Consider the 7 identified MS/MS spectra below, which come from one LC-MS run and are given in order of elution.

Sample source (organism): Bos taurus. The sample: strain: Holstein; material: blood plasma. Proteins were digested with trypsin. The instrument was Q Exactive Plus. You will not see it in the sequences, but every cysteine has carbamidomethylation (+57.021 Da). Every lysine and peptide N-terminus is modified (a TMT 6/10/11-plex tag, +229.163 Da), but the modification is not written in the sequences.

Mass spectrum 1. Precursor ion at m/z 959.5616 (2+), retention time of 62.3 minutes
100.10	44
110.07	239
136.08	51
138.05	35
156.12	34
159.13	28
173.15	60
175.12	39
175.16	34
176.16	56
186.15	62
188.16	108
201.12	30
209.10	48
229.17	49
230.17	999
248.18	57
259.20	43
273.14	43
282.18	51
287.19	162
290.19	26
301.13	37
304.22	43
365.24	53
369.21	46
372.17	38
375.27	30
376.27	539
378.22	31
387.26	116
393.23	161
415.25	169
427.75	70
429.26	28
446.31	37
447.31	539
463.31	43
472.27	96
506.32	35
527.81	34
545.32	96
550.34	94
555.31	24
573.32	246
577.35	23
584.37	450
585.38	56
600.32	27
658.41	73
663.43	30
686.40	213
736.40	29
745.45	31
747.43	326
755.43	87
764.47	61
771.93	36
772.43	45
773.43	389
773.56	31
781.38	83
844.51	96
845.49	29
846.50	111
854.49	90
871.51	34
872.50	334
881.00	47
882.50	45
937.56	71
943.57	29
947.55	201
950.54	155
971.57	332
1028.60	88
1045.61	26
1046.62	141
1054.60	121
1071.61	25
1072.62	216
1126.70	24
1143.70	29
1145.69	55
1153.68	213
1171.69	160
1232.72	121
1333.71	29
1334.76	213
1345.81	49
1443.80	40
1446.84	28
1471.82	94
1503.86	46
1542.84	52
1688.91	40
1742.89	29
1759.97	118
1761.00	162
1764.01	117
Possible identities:
  GQGTLSVVTVYHAK (confident, 99%)
Modified residues: only the fixed ones; Chemical formula: C81[13C]8H146N20[15N]2O24; Protein: Complement C3 (C3, Q2UVX4); Residues the ladder does not order: none
Peak identities: 110.07 = immonium H; 136.08 = immonium Y; 201.12 = int LS; 209.10 = int HA; 230.17 = cleaved tag; 259.20 = a1; 287.19 = b1; 372.17 = int YHA; 376.27 = y1; 387.26 = a2; 415.25 = b2; 447.31 = y2; 472.27 = b3; 545.32 = a4; 555.31 = b4-H2O; 573.32 = b4; 584.37 = y3; 658.41 = a5; 686.40 = b5; 736.40 = b12 2+; 747.43 = y4; 755.43 = b6-H2O; 771.93 = b13 2+; 772.43 = b13 2+ isotope; 773.43 = b6; 844.51 = a7; 846.50 = y5; 854.49 = b7-H2O; 872.50 = b7; 943.57 = a8; 947.55 = y6; 971.57 = b8; 1028.60 = y7-H2O; 1046.62 = y7; 1054.60 = b9-H2O; 1072.62 = b9; 1145.69 = y8; 1153.68 = b10-H2O; 1171.69 = b10; 1232.72 = y9; 1334.76 = b11; 1345.81 = y10; 1443.80 = a12; 1446.84 = y11; 1471.82 = b12; 1503.86 = y12; 1542.84 = b13

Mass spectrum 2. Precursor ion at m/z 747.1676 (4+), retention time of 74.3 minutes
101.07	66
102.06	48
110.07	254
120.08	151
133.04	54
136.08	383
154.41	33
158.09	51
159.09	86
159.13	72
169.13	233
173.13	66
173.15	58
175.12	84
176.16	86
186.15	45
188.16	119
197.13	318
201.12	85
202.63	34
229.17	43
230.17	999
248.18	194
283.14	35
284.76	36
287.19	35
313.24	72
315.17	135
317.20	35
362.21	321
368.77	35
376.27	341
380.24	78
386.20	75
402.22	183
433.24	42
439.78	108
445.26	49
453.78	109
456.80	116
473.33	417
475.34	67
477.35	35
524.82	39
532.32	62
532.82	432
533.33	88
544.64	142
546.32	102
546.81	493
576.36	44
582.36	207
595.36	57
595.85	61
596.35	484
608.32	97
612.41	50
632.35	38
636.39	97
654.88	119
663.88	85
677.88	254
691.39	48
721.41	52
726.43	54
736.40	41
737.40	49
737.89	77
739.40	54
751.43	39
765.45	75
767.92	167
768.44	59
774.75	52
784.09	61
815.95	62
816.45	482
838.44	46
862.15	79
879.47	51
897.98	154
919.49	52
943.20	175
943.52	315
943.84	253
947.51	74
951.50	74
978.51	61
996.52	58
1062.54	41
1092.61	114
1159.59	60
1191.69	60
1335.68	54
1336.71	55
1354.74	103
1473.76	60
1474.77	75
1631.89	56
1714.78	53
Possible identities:
  GDKFWVYPPEKGEEYPK (confident, 99%)
Modified residues: only the fixed ones; Chemical formula: C131[13C]16H217N25[15N]4O36; Protein: Hemopexin (HPX, Q3SZV7); Residues the ladder does not order: P9-E10, G12-E13
Peak identities: 102.06 = immonium E; 120.08 = immonium F; 136.08 = immonium Y; 159.09 = immonium W; 230.17 = cleaved tag; 287.19 = b1; 376.27 = y1; 380.24 = b3 2+; 402.22 = b2; 445.26 = b4-NH3 2+; 453.78 = b4 2+; 473.33 = y2; 544.64 = y10 3+; 546.81 = b5 2+; 596.35 = b6 2+; 636.39 = y3; 654.88 = y7 2+; 677.88 = b7 2+; 765.45 = y4; 767.92 = y9 2+; 784.09 = b14 3+; 816.45 = y10 2+; 838.44 = b15 3+; 862.15 = y15 3+; 897.98 = y11 2+; 947.51 = y12 2+; 951.50 = y6; 1092.61 = b5; 1191.69 = b6; 1354.74 = b7; 1631.89 = y10

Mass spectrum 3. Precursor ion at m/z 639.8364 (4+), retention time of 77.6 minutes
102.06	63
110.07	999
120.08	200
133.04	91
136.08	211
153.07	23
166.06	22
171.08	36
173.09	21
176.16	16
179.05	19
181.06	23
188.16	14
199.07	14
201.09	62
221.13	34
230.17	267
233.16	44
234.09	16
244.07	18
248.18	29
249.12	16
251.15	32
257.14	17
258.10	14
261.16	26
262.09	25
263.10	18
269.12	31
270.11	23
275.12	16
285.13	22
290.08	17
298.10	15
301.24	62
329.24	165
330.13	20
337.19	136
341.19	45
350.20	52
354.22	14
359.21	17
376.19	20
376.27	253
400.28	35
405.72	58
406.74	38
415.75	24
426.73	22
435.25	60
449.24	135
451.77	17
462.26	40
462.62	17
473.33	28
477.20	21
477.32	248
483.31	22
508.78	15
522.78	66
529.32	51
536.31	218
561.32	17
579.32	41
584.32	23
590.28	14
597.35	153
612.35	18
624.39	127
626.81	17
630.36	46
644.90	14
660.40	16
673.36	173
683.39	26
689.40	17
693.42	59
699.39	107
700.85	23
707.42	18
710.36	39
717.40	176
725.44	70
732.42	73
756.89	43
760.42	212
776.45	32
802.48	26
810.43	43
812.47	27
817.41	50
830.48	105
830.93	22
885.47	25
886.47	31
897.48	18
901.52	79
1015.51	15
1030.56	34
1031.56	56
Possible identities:
  VPGNYHFLFDVDLHHCK (confident, 99%)
Modified residues: only the fixed ones; Chemical formula: C113[13C]8H176N28[15N]2O29S; Protein: Protein HP-20 homolog (Q2KIT0); Residues the ladder does not order: P2-G3, V11-D12
Peak identities: 110.07 = immonium H; 120.08 = immonium F; 133.04 = immonium C(cam); 136.08 = immonium Y; 230.17 = cleaved tag; 233.16 = int FL-CO; 251.15 = int LH; 257.14 = int HF-CO; 261.16 = int FL; 263.10 = int FD; 269.12 = int PGN; 275.12 = int HH; 285.13 = int HF; 298.10 = int HC; 301.24 = a1; 329.24 = b1; 330.13 = int DVD; 337.19 = y3 2+; 376.19 = int LFD; 376.27 = y1; 405.72 = y4 2+; 449.24 = b6 2+; 462.26 = y5 2+; 477.20 = int FDVD; 483.31 = b3; 522.78 = b7 2+; 536.31 = y2; 579.32 = b8 2+; 597.35 = b4; 626.81 = y8 2+; 673.36 = y3; 710.36 = b10 2+; 732.42 = a5; 756.89 = y10 2+; 760.42 = b5; 810.43 = y4; 817.41 = b12 2+; 897.48 = b6

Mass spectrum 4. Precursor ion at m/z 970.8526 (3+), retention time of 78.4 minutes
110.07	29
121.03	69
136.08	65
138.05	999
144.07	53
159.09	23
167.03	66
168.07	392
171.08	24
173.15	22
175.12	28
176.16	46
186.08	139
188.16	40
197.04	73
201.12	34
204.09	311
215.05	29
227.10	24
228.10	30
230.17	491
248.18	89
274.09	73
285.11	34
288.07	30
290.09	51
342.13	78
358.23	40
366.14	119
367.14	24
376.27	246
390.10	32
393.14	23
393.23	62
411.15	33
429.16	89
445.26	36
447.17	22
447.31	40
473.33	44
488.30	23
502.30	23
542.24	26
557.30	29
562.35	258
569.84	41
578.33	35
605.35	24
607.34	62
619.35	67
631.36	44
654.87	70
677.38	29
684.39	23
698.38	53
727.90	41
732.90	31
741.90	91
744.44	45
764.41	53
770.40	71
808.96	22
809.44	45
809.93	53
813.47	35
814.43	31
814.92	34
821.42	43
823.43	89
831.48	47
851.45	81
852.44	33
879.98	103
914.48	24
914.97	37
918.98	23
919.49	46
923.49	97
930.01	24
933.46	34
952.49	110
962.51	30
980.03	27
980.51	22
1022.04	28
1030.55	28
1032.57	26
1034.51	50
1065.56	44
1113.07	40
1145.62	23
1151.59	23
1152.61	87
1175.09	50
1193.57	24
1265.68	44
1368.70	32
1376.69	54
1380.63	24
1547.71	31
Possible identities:
  QSNSKYAASSYLSLTSSDWK (confident, 99%)
Modified residues: only the fixed ones; Chemical formula: C121[13C]12H207N28[15N]3O41; Residues the ladder does not order: N3-K5, Y6-A7
Peak identities: 136.08 = immonium Y; 159.09 = immonium W; 230.17 = cleaved tag; 358.23 = b1; 376.27 = y1; 445.26 = b2; 502.30 = b5 2+; 562.35 = y2; 619.35 = b7 2+; 654.87 = b8 2+; 677.38 = y3; 698.38 = b9 2+; 732.90 = b10-H2O 2+; 741.90 = b10 2+; 764.41 = y4; 814.43 = b11-H2O 2+; 814.92 = b11-NH3 2+; 823.43 = b11 2+; 851.45 = y5; 879.98 = b12 2+; 914.48 = b13-H2O 2+; 914.97 = b13-NH3 2+; 923.49 = b13 2+; 952.49 = y6; 980.03 = b14 2+; 1022.04 = b15-NH3 2+; 1030.55 = b15 2+; 1065.56 = y7; 1152.61 = y8; 1175.09 = b18 2+; 1265.68 = y9

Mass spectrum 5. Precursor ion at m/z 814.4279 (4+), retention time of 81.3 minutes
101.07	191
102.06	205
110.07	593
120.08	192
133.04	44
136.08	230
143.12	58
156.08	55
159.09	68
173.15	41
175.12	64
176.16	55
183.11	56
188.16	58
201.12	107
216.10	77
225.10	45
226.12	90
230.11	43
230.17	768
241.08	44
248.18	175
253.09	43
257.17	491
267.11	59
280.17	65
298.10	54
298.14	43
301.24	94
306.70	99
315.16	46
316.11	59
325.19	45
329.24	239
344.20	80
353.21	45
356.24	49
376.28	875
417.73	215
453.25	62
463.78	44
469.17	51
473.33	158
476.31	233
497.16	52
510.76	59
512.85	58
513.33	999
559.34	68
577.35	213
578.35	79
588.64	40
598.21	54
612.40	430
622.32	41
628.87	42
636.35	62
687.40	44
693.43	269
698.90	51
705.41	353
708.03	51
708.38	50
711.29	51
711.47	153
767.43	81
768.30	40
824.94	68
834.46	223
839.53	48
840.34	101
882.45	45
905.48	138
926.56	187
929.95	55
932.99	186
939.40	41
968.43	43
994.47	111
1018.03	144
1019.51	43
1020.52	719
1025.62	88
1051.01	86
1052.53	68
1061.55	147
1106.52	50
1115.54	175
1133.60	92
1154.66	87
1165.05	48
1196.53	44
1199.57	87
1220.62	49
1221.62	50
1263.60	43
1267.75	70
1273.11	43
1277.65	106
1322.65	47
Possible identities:
  VFTQEADLSGITDDHELEVSQVVHK (confident, 99%)
Modified residues: only the fixed ones; Chemical formula: C137[13C]8H230N34[15N]2O48; Protein: Serpin A3-8 (SERPINA3-8, A6QPQ2); Residues the ladder does not order: none
Peak identities: 101.07 = immonium Q; 102.06 = immonium E; 110.07 = immonium H; 120.08 = immonium F; 183.11 = int LS-H2O; 201.12 = int LS; 216.10 = int SQ; 225.10 = int DH-CO; 230.11 = int TQ; 230.17 = cleaved tag; 253.09 = int DH; 257.17 = y2 2+; 267.11 = int HE; 298.10 = int EAD-H2O; 301.24 = a1; 306.70 = y3 2+; 315.16 = int VSQ; 316.11 = int EAD; 329.24 = b1; 356.24 = y4 2+; 376.28 = y1; 463.78 = y6 2+; 469.17 = int TDDH; 476.31 = b2; 497.16 = int DDHE; 513.33 = y2; 559.34 = b3-H2O; 577.35 = b3; 588.64 = y13 3+; 612.40 = y3; 622.32 = y14 3+; 687.40 = b4-H2O; 698.90 = y10 2+; 705.41 = b4; 708.03 = y17 3+; 711.47 = y4; 767.43 = y11 2+; 824.94 = y12 2+; 834.46 = b5; 839.53 = y5; 882.45 = y13 2+; 905.48 = b6; 926.56 = y6; 929.95 = b15 2+; 932.99 = y14 2+; 994.47 = b16 2+; 1018.03 = y16 2+; 1020.52 = b7; 1025.62 = y7; 1051.01 = b17 2+; 1052.53 = y17-H2O 2+; 1061.55 = y17 2+; 1106.52 = b18-H2O 2+; 1115.54 = b18 2+; 1133.60 = b8; 1154.66 = y8; 1165.05 = b19 2+; 1199.57 = b20-H2O 2+; 1220.62 = b9; 1263.60 = b21-H2O 2+; 1267.75 = y9; 1277.65 = b10

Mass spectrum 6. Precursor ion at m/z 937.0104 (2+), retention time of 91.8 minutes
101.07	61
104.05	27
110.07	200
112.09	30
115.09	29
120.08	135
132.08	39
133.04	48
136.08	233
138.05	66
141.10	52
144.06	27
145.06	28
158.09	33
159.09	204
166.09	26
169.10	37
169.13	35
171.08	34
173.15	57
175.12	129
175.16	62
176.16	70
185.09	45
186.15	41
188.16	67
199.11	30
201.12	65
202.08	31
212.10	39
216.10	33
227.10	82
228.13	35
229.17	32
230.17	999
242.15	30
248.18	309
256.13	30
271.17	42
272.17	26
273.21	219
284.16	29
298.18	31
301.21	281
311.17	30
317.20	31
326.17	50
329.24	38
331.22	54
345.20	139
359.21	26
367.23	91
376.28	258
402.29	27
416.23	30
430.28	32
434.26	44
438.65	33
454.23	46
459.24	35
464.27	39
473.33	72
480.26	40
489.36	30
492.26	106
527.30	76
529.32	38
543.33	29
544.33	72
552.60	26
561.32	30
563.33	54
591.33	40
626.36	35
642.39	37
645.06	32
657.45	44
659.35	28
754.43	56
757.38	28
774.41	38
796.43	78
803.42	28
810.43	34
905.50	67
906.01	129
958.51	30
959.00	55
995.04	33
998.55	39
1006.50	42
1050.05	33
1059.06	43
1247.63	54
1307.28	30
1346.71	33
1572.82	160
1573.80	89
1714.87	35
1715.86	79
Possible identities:
  APEVQLMVQSSWLR (confident, 99%)
Modified residues: only the fixed ones; Chemical formula: C81[13C]4H138N21[15N]O23S; Protein: Complement component 4A (C4A, A0AAA9S3H4); Residues the ladder does not order: P2-E3, V8-S10, S11-L13
Peak identities: 101.07 = immonium Q; 104.05 = immonium M; 112.09 = immonium R-NH3; 158.09 = y1-NH3; 159.09 = immonium W; 175.12 = y1; 230.17 = cleaved tag; 271.17 = y2-NH3; 273.21 = a1; 301.21 = b1; 326.17 = int PEV; 454.23 = int PEVQ; 527.30 = b3; 561.32 = y4; 626.36 = b4; 754.43 = b5; 998.55 = b7; 1006.50 = y8; 1247.63 = y10; 1346.71 = y11; 1572.82 = y13

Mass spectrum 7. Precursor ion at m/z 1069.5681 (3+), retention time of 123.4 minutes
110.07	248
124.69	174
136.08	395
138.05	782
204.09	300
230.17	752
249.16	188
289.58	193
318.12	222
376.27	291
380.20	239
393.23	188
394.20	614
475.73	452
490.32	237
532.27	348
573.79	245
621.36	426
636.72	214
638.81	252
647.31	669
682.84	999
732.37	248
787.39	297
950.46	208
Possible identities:
  DFGTHYITEAVLGGIYEYTLIMNK (fairly confident, 90%)
Modified residues: only the fixed ones; Chemical formula: C143[13C]8H230N30[15N]2O42S; Protein: Complement component C8 beta chain (C8B, F1N102); Residues the ladder does not order: D1-H5, T8-E9, L12-I21
Peak identities: 110.07 = immonium H; 136.08 = immonium Y; 230.17 = cleaved tag; 376.27 = y1; 394.20 = b5 2+; 475.73 = b6 2+; 490.32 = y2; 532.27 = b7 2+; 573.79 = b8-H2O 2+; 621.36 = y3; 647.31 = b9 2+; 682.84 = b10 2+; 732.37 = b11 2+; 787.39 = b5; 950.46 = b6